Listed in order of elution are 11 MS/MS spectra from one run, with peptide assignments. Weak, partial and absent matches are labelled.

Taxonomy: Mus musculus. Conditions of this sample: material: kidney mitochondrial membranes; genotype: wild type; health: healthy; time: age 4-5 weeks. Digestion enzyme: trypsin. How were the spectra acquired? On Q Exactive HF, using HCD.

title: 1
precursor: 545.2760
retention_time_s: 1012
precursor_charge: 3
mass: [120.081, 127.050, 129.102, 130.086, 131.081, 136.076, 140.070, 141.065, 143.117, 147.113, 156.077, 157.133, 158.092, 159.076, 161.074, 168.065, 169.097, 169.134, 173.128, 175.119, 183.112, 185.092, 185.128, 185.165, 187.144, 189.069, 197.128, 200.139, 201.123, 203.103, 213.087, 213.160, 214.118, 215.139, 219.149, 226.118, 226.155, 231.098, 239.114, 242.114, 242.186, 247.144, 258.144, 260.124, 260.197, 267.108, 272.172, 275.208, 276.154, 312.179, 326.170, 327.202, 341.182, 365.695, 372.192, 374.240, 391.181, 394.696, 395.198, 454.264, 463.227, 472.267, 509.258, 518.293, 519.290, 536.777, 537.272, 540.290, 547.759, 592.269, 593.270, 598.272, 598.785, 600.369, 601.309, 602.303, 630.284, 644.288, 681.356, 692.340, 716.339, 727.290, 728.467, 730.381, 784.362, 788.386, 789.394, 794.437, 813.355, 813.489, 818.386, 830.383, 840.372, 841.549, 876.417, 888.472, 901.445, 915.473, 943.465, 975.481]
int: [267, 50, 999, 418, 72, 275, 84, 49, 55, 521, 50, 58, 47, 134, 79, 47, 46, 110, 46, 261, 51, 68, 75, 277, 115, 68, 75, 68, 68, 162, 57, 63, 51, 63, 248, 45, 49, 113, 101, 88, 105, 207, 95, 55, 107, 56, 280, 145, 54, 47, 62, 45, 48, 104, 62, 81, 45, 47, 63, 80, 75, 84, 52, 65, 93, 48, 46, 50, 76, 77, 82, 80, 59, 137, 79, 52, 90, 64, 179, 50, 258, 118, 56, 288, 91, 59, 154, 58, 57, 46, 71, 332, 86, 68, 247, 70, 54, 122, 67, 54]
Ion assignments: 147.113 (y1), 276.154 (y2), 518.293 (y4), 681.356 (y5), 341.182 (y5^2), 794.437 (y6), 454.264 (y7^2), 231.098 (b2), 727.290 (b6), 840.372 (b7), 129.102 (y1-18), 130.086 (y1-17), 258.144 (y2-18), 213.087 (b2-18), 203.103 (a2), 519.290 (int LYNK), 136.076 (Imm-Y)
First choice: TETHEELLYNKEK [99%]
Share of listed intensity explained: 30%
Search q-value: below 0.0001
Source protein: NADH dehydrogenase [ubiquinone] iron-sulfur protein 8, mitochondrial (Ndufs8, Q8K3J1)
Measured neutral mass: 1632.806 Da
Peptide ends: one end was not made by the enzyme

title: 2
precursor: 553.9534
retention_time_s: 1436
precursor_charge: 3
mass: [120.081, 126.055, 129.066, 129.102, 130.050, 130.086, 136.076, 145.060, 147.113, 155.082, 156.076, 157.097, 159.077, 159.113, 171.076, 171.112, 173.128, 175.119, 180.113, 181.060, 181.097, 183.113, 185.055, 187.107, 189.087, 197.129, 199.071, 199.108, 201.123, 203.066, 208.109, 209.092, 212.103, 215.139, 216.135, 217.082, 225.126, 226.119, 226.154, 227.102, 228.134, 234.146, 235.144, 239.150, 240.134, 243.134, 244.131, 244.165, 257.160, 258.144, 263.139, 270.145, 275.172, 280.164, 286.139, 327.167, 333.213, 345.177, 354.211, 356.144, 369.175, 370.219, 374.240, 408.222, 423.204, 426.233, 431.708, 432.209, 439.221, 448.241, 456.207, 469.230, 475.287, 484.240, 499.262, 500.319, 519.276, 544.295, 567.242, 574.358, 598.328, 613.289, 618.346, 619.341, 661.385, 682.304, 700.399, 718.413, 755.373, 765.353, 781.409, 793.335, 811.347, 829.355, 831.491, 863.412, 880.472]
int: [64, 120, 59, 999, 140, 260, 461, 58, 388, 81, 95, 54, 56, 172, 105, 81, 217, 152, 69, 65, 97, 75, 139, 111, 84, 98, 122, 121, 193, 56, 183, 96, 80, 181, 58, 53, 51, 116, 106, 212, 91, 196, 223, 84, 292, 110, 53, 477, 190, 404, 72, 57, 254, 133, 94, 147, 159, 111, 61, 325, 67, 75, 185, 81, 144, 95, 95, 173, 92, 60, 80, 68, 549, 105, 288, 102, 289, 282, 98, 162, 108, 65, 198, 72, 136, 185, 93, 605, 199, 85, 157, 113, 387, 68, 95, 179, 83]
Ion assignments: 147.113 (y1), 275.172 (y2), 374.240 (y3), 475.287 (y4), 574.358 (y5), 661.385 (y6), 718.413 (y7), 831.491 (y8), 217.082 (b2), 286.139 (b5^2), 829.355 (b7), 129.102 (y1-18), 130.086 (y1-17), 257.160 (y2-18), 258.144 (y2-17), 700.399 (y7-18), 199.071 (b2-18), 456.207 (b4-18), 682.304 (b6-18), 811.347 (b7-18), 189.087 (a2), 226.119 (int GSV-18), 244.131 (int GSV), 327.167 (int SEK-18), 345.177 (int SEK), 356.144 (int PEE), 469.230 (int PEEL), 484.240 (int EKPE)
First choice: ESEKPEELGSVTVQK [99%]
Share of listed intensity explained: 41%
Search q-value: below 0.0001
Source protein: Mitochondrial carrier homolog 2 (Mtch2, Q791V5)
Measured neutral mass: 1658.838 Da
Peptide ends: one end was not made by the enzyme

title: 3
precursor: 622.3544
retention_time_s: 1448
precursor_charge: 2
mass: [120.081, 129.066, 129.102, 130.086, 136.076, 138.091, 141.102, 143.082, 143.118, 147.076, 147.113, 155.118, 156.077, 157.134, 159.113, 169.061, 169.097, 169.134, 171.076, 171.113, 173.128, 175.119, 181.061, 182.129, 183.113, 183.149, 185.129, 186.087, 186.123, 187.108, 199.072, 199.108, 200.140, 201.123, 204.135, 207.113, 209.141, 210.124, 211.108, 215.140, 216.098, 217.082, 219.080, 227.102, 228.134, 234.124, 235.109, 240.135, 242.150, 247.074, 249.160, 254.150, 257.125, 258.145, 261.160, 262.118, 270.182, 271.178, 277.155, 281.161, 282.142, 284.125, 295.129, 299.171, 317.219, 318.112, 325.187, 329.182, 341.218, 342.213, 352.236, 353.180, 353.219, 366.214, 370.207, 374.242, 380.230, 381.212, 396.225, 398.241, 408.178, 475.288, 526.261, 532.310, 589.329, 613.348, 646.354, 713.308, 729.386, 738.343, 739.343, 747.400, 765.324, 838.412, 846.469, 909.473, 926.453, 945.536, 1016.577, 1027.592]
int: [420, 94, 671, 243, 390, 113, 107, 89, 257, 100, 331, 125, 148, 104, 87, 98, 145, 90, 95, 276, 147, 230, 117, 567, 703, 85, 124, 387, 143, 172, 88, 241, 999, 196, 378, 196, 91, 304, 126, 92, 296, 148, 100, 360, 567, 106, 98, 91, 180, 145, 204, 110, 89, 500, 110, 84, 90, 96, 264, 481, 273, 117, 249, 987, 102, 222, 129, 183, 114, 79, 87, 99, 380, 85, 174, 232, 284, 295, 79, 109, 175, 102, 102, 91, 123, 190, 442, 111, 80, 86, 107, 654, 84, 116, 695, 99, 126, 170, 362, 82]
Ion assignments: 147.113 (y1), 204.135 (y2), 317.219 (y3), 374.242 (y4), 475.288 (y5), 532.310 (y6), 589.329 (y7), 646.354 (y8), 747.400 (y9), 846.469 (y10), 945.536 (y11), 1016.577 (y12), 228.134 (b2), 299.171 (b3), 398.241 (b4), 129.102 (y1-18), 130.086 (y1-17), 186.123 (y2-18), 187.108 (y2-17), 729.386 (y9-18), 210.124 (b2-18), 211.108 (b2-17), 281.161 (b3-18), 282.142 (b3-17), 380.230 (b4-18), 381.212 (b4-17), 909.473 (b11-18), 200.140 (a2), 271.178 (a3), 613.348 (p-18^2), 143.118 (int VA-28), 171.113 (int VA), 173.128 (int VT-28), 183.113 (int VT-18), 201.123 (int VT), 216.098 (int TGG), 240.135 (int VTG-18), 258.145 (int VTG), 270.182 (int VAV), 329.182 (int GTGI)
First choice: QVAVVTGGGTGIGK [99%]
Share of listed intensity explained: 58%
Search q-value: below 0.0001
Source protein: Peroxisomal trans-2-enoyl-CoA reductase (Pecr, Q99MZ7)
Measured neutral mass: 1242.694 Da
Peptide ends: one end was not made by the enzyme

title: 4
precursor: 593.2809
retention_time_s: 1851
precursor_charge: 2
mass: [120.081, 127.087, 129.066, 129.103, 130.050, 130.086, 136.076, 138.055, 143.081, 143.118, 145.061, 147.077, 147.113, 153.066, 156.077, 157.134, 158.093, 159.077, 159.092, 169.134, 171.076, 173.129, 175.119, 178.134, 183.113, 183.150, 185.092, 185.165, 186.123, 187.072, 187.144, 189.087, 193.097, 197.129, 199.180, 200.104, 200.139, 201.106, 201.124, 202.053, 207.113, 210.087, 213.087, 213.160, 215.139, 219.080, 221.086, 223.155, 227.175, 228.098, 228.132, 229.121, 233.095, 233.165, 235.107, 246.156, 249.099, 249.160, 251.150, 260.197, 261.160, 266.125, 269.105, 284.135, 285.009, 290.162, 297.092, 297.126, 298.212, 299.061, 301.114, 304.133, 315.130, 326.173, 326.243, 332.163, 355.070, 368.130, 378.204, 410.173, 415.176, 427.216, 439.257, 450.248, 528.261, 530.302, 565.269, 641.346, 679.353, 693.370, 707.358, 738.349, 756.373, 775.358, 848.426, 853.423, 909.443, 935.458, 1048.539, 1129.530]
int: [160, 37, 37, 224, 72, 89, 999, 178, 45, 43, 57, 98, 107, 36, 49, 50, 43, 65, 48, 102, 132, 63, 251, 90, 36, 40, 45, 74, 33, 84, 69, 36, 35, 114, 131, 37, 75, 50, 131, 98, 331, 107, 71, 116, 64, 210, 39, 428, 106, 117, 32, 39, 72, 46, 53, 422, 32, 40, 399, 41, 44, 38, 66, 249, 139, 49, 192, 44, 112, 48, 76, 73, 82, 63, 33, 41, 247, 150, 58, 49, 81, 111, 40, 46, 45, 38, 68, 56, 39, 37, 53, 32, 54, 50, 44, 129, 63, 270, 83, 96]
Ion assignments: 147.077 (y1), 284.135 (y2), 415.176 (y3), 528.261 (y4), 641.346 (y5), 756.373 (y6), 853.423 (y7), 427.216 (y7^2), 145.061 (b2), 129.066 (y1-18), 130.050 (y1-17), 266.125 (y2-18), 228.098 (b3-18), 315.130 (b4-18)
First choice: GSTSPDLLMHQ [90%]
Share of listed intensity explained: 12%
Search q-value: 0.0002
Measured neutral mass: 1184.547 Da
Peptide ends: one end was not made by the enzyme

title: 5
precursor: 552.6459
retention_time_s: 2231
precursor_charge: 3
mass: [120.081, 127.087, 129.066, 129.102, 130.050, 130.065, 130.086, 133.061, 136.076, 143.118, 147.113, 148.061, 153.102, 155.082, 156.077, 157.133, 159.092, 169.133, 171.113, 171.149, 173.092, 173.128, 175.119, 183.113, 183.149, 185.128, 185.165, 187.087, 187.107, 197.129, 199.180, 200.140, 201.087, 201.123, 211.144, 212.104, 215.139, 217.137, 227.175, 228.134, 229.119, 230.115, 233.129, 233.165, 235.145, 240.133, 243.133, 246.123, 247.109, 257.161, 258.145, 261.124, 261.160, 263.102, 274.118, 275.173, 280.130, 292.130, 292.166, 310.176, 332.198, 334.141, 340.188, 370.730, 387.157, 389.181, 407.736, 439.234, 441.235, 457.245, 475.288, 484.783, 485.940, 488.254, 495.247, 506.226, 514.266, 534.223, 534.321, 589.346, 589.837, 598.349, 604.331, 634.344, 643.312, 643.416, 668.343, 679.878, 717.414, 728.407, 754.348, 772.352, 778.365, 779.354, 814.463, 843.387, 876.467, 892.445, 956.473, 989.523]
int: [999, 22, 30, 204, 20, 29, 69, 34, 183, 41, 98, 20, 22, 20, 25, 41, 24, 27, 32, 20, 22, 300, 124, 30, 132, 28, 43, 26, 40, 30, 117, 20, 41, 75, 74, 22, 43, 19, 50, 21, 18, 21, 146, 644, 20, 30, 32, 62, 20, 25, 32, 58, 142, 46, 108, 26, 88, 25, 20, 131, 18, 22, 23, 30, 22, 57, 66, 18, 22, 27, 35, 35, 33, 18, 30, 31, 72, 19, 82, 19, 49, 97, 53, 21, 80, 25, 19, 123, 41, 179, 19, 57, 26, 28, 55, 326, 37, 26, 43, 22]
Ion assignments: 175.119 (y1), 370.730 (y6^2), 484.783 (y8^2), 534.321 (y9^2), 598.349 (y10^2), 679.878 (y11^2), 728.407 (y12^2), 485.940 (y12^3), 201.123 (b2), 589.346 (y10-18^2), 589.837 (y10-17^2), 183.113 (b2-18), 173.128 (a2), 136.076 (Imm-Y)
First choice: SLPYQVVEVNPVRR [99%]
Share of listed intensity explained: 20%
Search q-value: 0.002
Source protein: Prostaglandin E synthase 2 (Ptges2, Q8BWM0)
Measured neutral mass: 1654.916 Da
Peptide ends: one end was not made by the enzyme

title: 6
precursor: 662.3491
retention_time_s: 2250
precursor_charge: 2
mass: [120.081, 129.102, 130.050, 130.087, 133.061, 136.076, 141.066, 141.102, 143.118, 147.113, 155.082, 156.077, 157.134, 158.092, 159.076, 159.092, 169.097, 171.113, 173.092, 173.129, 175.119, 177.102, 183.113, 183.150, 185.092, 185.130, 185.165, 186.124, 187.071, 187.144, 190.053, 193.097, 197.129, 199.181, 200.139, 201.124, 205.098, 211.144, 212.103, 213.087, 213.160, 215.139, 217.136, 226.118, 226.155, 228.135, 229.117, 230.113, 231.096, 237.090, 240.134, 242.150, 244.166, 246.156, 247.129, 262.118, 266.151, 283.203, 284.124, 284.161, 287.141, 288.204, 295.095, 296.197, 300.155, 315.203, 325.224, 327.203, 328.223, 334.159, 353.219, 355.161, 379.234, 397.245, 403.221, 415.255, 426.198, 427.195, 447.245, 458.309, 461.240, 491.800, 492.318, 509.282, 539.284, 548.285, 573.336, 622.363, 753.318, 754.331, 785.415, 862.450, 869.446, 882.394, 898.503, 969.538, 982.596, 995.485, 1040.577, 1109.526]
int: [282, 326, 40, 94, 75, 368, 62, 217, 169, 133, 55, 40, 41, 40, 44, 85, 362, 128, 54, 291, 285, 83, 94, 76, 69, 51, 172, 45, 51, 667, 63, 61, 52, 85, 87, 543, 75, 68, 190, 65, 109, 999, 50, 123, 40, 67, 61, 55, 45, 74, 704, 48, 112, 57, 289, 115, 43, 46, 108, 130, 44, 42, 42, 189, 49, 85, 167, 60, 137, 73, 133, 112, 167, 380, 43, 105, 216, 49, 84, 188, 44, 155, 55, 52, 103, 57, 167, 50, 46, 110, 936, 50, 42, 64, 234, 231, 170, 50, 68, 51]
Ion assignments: 175.119 (y1), 288.204 (y2), 458.309 (y4), 573.336 (y5), 785.415 (y7), 898.503 (y8), 969.538 (y9), 1040.577 (y10), 187.071 (b2), 284.124 (b3), 355.161 (b4), 426.198 (b5), 539.284 (b6), 158.092 (y1-17), 159.076 (a2)
First choice: ADPAALPDDVALR [99%]
Share of listed intensity explained: 20%
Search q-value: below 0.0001
Source protein: Acyl-coenzyme A diphosphatase NUDT19 (Nudt19, P11930)
Measured neutral mass: 1322.684 Da
Peptide ends: one end was not made by the enzyme

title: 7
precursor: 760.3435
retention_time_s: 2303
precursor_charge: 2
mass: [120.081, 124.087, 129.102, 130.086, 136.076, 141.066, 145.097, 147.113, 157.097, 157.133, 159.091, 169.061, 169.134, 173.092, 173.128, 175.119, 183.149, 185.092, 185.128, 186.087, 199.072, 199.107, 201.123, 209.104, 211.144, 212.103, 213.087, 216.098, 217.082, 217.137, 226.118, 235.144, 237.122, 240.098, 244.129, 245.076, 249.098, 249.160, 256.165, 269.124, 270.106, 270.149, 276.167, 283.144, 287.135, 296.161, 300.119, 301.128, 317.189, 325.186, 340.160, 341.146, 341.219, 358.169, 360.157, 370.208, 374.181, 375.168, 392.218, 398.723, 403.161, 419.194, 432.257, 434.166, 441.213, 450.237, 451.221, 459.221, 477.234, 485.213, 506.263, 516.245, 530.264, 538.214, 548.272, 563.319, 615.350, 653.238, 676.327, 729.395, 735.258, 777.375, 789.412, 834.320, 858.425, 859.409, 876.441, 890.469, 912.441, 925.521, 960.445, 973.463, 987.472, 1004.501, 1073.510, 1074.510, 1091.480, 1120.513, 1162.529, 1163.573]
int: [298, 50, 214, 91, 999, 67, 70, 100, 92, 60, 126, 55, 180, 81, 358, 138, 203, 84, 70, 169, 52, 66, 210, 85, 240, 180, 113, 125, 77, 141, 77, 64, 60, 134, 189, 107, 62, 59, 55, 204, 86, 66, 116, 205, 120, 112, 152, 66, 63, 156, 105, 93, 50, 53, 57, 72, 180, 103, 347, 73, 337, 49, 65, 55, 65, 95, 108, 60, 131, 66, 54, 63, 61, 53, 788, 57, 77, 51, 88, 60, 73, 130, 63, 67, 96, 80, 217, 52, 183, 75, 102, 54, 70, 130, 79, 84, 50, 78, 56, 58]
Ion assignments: 237.122 (y2), 374.181 (y3), 859.409 (y7), 960.445 (y8), 1091.480 (y9), 1162.529 (y10), 186.087 (b2), 287.135 (b3), 358.169 (b4), 485.213 (y4-17), 169.061 (b2-17), 269.124 (b3-18), 270.106 (b3-17), 340.160 (b4-18), 341.146 (b4-17), 120.081 (Imm-F)
First choice: ANTAAMTLEN(deam)QHAF [80%]; or none of these [20%]
Measured neutral mass: 1518.672 Da

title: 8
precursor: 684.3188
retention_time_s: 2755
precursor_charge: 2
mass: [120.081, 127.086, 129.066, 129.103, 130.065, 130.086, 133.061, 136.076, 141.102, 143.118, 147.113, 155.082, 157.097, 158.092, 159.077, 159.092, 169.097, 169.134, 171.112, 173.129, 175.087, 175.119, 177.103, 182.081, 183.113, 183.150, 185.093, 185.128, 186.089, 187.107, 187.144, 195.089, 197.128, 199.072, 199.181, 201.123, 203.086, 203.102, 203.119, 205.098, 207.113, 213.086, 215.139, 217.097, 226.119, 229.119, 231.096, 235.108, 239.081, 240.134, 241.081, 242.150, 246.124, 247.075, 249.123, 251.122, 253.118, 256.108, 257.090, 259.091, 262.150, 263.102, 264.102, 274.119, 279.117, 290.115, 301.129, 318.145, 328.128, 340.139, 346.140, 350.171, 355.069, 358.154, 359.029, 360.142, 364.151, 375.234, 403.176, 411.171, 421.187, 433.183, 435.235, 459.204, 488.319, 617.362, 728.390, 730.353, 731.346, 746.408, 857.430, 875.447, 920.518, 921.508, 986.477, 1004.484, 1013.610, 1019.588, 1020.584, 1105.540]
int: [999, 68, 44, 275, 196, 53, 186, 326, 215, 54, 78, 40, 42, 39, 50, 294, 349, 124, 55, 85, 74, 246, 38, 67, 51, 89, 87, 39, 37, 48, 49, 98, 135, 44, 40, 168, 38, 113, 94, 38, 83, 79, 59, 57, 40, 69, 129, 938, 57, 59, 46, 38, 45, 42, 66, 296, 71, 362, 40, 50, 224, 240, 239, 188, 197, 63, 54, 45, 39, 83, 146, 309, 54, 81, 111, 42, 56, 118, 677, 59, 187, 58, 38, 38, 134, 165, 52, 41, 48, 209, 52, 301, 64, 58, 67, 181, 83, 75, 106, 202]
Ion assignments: 175.119 (y1), 262.150 (y2), 375.234 (y3), 488.319 (y4), 617.362 (y5), 746.408 (y6), 875.447 (y7), 1004.484 (y8), 1105.540 (y9), 263.102 (b2), 364.151 (b3), 158.092 (y1-17), 728.390 (y6-18), 857.430 (y7-18), 986.477 (y8-18), 346.140 (b3-18), 235.108 (a2), 360.142 (int TEE), 120.081 (Imm-F)
First choice: DFTEEEELLSR [99%]
Share of listed intensity explained: 34%
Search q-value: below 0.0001
Measured neutral mass: 1366.623 Da
Peptide ends: one end was not made by the enzyme

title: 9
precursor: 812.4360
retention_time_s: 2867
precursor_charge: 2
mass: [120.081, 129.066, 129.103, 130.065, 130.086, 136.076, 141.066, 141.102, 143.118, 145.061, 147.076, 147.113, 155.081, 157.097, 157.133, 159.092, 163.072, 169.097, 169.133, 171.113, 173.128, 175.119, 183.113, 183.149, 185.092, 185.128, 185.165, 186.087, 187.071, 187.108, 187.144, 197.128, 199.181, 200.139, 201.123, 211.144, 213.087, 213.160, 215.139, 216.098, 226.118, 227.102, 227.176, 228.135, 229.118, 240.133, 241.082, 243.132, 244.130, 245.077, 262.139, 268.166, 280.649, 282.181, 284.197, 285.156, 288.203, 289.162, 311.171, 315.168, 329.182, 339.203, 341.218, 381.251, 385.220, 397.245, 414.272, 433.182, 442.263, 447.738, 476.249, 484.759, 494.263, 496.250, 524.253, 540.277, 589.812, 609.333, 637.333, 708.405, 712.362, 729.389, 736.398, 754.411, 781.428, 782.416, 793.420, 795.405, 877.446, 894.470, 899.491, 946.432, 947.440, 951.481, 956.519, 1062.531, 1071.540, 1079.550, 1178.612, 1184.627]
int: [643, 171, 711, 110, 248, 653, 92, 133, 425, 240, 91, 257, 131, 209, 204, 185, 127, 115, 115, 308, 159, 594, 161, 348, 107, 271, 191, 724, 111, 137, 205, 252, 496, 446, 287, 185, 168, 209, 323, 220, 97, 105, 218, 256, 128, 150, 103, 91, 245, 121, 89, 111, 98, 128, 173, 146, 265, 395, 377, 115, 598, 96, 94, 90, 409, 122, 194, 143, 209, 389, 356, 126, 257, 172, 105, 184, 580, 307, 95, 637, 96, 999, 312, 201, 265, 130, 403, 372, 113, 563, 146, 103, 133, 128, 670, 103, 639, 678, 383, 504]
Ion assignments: 163.072 (y2), 262.139 (y3), 211.144 (b2), 282.181 (b3), 381.251 (b4), 609.333 (b7), 795.405 (b9), 894.470 (b10), 951.481 (b11), 1079.550 (b12), 1178.612 (b13), 145.061 (y2-18), 244.130 (y3-18), 315.168 (y4-18), 877.446 (b10-17), 1062.531 (b12-17), 183.149 (a2)
First choice: LPAVGGNEGVGQVIAVGS [99%]
Share of listed intensity explained: 16%
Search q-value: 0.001
Source protein: Enoyl-[acyl-carrier-protein] reductase, mitochondrial (Mecr, Q9DCS3)
Measured neutral mass: 1622.857 Da
Peptide ends: one end was not made by the enzyme

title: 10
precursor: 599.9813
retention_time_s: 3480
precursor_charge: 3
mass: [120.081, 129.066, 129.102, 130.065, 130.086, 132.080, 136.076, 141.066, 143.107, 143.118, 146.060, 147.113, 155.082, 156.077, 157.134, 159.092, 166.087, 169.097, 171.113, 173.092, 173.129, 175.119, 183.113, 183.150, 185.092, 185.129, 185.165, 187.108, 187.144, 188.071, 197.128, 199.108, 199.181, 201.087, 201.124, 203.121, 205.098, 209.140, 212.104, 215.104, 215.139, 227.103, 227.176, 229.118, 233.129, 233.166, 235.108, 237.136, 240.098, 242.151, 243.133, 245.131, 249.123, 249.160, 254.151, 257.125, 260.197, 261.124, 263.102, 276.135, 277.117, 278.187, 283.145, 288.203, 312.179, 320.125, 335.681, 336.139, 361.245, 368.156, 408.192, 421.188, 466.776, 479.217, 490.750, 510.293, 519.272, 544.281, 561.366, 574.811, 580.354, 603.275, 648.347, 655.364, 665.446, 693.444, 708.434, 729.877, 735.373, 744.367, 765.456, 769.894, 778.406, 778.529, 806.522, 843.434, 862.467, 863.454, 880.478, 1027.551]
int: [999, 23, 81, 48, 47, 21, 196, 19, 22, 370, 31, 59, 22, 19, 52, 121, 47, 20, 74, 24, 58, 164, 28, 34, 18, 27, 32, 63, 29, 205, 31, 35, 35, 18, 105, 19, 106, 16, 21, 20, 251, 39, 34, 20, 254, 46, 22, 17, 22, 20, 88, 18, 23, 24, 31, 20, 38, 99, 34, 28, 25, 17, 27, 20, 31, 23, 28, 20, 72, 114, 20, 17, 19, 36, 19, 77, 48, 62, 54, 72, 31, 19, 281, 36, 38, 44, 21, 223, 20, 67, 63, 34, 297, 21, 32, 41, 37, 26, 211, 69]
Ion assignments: 175.119 (y1), 466.776 (y7^2), 510.293 (y8^2), 574.811 (y9^2), 648.347 (y10^2), 729.877 (y11^2), 778.406 (y12^2), 519.272 (y12^3), 243.133 (b2), 655.364 (y5-17), 769.894 (y12-17^2), 215.139 (a2), 408.192 (int PYF), 120.081 (Imm-F), 136.076 (Imm-Y)
First choice: LEPYFESFINNLRR [99%]
Share of listed intensity explained: 41%
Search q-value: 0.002
Source protein: Keratin, type II cytoskeletal 1 (KRT1, P04264)
Measured neutral mass: 1796.922 Da
Peptide ends: one end was not made by the enzyme

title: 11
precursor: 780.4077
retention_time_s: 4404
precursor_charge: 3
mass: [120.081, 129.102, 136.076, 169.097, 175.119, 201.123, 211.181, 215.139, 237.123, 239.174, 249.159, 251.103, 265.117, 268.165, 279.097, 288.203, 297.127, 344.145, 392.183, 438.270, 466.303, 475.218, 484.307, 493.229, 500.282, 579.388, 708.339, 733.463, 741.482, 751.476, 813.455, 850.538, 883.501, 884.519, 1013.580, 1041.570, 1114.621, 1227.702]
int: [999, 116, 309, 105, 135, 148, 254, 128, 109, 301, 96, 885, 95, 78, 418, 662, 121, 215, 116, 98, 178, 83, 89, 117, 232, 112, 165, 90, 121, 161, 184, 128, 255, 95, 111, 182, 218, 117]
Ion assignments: 175.119 (y1), 288.203 (y2), 500.282 (y4), 813.455 (y7), 1013.580 (y9), 1114.621 (y10), 1227.702 (y11), 279.097 (b2), 392.183 (b3), 493.229 (b4), 475.218 (b4-18), 251.103 (a2), 201.123 (int SI), 215.139 (int IT), 237.123 (int TY-28), 265.117 (int TY), 344.145 (int IDD), 136.076 (Imm-Y)
First choice: DYITYIDDLLTSINAKPDLR [99%]
Share of listed intensity explained: 53%
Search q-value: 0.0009
Source protein: Flavin-containing monooxygenase 1 (Fmo1, P50285)
Measured neutral mass: 2338.201 Da
Peptide ends: one end was not made by the enzyme